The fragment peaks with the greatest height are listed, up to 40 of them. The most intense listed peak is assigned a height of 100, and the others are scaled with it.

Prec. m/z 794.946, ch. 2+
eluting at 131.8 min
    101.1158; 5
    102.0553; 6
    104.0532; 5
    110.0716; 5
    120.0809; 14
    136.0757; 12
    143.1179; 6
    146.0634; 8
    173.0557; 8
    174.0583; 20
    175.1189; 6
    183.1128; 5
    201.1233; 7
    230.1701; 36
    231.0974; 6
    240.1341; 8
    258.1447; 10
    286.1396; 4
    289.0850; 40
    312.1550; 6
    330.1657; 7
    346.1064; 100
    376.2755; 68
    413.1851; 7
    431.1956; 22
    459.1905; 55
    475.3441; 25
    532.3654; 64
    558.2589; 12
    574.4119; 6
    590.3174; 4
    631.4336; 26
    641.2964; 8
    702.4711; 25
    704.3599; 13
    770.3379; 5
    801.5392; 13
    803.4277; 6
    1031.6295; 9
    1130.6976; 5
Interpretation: [Acetyl]-MDGIVTEVAVGVK[TMT6plex]
Assignment confidence: 0.99
Modified residues: acetylation on the N-terminus and a TMT 6/10/11-plex tag on K13
Monoisotopic mass: 1587.8745 Da
Matched intensity: 85%
Cleavages seen: 11 of 12
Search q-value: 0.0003
Protein: Polypyrimidine tract-binding protein 2 (Ptbp2, Q91Z31)
Observed mass: 1587.877 Da
Peak assignments:
immonium E: 102.0553
immonium M: 104.0532
a1: 146.0634
DG internal: 173.0557
b1: 174.0583
VT-H2O internal: 183.1128
VT internal: 201.1233
intact tag: 230.1701
TE internal: 231.0974
DGI internal: 286.1396
b2: 289.0850
VTE-H2O internal: 312.1550
VTE internal: 330.1657
b3: 346.1064
y1: 376.2755
a4: 431.1956
b4: 459.1905
y2: 475.3441
y3: 532.3654
b5: 558.2589
y4: 631.4336
b6-H2O: 641.2964
y5: 702.4711
b7-H2O: 770.3379
y6: 801.5392
y8: 1031.6295
y9: 1130.6976

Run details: The specimen is from Mus musculus. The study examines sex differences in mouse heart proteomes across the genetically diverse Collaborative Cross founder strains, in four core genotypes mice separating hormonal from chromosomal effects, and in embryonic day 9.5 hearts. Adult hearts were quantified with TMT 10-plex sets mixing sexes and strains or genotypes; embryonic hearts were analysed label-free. Sample conditions: material: heart; mixed conditions: sexes and strains or genotypes in one TMT set; fraction: 3. The enzyme used for digestion was trypsin. Spectra were recorded on Q Exactive HF using HCD fragmentation.